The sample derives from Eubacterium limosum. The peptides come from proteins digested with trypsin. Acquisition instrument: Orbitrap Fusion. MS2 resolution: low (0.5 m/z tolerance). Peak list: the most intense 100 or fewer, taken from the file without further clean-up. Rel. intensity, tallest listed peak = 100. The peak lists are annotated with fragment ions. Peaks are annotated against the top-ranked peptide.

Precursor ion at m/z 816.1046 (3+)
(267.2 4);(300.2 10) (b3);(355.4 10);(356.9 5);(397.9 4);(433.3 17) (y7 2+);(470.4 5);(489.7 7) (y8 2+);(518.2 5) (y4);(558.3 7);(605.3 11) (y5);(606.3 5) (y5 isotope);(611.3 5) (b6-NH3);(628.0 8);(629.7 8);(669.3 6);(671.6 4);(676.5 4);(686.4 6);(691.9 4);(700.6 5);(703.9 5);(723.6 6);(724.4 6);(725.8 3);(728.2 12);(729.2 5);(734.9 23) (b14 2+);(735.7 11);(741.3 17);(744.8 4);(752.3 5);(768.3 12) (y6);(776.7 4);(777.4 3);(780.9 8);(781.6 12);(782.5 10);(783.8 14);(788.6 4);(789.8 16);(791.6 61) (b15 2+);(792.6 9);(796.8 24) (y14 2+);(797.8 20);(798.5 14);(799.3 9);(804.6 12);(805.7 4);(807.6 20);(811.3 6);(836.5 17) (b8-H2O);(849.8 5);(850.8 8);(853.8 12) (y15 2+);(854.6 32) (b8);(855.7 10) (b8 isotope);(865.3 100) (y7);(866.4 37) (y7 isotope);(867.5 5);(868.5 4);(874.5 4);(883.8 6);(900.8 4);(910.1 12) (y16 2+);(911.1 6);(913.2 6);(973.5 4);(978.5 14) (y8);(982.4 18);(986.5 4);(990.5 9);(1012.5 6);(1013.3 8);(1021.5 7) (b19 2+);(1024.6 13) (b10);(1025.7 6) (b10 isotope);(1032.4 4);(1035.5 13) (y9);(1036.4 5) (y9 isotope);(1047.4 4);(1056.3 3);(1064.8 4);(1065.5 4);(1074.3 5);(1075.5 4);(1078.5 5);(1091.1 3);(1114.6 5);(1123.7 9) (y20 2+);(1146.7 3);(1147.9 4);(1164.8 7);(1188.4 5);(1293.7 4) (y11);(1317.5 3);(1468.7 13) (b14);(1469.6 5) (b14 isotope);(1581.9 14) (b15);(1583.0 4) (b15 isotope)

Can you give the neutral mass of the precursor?
The m/z less the proton mass (1.00728), all multiplied by 3, is 2445.292 Da.

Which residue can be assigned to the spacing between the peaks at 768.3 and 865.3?
Between the peaks lies a gap of 97.0, matching proline (P), for which the residue mass is 97.1.

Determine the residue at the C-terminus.
Residue: lysine (K).

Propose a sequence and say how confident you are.
SIVTQVLLGIEEEGLPYSLEEK
Est. probability: 99%
Close rivals: n/a

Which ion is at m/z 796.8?
m/z: 796.8 | Ion: y14 2+ | Description: the last 14 residues (GIEEEGLPYSLEEK), charge 2+

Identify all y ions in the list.
y4, y5, y6, y7, y8, y9, y11, y14, y15, y16 and y20.

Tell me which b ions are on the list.
b3, b8, b10, b14, b15 and b19.